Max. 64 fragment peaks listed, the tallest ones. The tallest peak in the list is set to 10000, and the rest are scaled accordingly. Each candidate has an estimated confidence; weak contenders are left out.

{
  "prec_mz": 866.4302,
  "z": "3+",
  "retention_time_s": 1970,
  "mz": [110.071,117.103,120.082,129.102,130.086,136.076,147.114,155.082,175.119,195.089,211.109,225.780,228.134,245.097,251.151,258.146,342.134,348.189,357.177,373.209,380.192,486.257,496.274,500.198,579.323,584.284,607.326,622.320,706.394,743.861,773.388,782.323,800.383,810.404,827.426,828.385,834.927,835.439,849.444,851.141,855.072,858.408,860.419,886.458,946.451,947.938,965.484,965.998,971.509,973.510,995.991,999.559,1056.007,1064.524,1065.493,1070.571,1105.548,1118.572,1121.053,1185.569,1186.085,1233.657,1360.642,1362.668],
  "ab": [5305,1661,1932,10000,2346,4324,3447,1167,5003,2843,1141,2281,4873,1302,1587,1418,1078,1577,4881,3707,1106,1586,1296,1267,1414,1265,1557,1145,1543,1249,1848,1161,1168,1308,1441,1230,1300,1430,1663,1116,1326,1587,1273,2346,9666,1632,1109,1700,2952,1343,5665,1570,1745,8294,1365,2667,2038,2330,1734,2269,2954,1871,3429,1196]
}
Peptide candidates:
- VQELHVYELNEHDRESPAYLR: confident
Modified residues: none
Precursor mass error: +0.7 ppm
Explained intensity: 46%
Bond coverage: 12 of 20
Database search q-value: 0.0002
Fragment annotation: 175.119 -> y1 +R, 835.439 -> y7, 496.274 -> y8++ +R, 622.320 -> y10++ +HD, 743.861 -> y12++ +NE, 800.383 -> y13++ +L, 995.991 -> y16++ +VYE, 1064.524 -> y17++ +H, 1121.053 -> y18++ +L, 1185.569 -> y19++ +E, 228.134 -> b2 +VQ, 357.177 -> b3 +E, 607.326 -> b5 +LH, 706.394 -> b6 +V, 946.451 -> b15++, 973.510 -> y8-H2O, 1056.007 -> y17-NH3++, 211.109 -> b2-NH3, 1065.493 -> b18-NH3++, 860.419 -> precursor-H2O+++, 251.151 -> LH internal, 110.071 -> H immonium, 136.076 -> Y immonium

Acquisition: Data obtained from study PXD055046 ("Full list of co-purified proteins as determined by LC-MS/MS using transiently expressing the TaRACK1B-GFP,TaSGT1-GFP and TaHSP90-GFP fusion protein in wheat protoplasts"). Source species: Triticum aestivum. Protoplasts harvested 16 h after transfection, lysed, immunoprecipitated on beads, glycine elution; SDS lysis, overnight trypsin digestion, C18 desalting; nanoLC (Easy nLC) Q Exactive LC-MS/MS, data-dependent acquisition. Experimental condition: material: protoplasts; genotype: transient expression of TaSGT1-GFP; treatment: bait TaSGT1-GFP; time: 16 h after transfection; extract: immunoprecipitation eluate. The protein sample was treated with trypsin for digestion. Fragmentation type: HCD.